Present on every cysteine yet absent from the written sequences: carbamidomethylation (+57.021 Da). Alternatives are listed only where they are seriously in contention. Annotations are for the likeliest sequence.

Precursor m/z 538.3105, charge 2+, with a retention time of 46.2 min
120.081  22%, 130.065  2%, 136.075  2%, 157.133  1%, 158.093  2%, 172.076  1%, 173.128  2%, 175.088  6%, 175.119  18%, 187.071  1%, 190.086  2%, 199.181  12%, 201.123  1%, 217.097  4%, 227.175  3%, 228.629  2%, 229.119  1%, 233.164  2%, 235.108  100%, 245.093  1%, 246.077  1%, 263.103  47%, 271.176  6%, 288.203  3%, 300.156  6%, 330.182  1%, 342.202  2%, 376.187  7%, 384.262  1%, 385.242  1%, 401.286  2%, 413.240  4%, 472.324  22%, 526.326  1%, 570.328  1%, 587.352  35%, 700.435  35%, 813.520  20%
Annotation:
y1 175.119
y2 288.203
y3 401.286
y4 472.324
y5 587.352
y6 700.435
y7 813.520
b2 263.103
b3 376.187
y1-NH3 158.093
y2-NH3 271.176
y3-NH3 384.262
y5-NH3 570.328
b2-H2O 245.093
a2 235.108
int. DA 187.071
int. LI-CO 199.181
int. ID-CO 201.123
int. LI 227.175
int. ID 229.119
int. IDA 300.156
int. LID 342.202
int. LIDA 413.240
imm F 120.081
Hits: {"DFLIDAILR": "99%"}
Chemical formula: C50H82N12O14
Monoisotopic mass: 1074.6073 Da
Error: -0.8 ppm
Intensity explained: 92%
Cleavages seen: 7 of 8
Neutral mass: 1074.606 Da

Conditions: Proteins were cut into peptides with trypsin. Fragmentation by HCD; spectra measured on Q Exactive HF.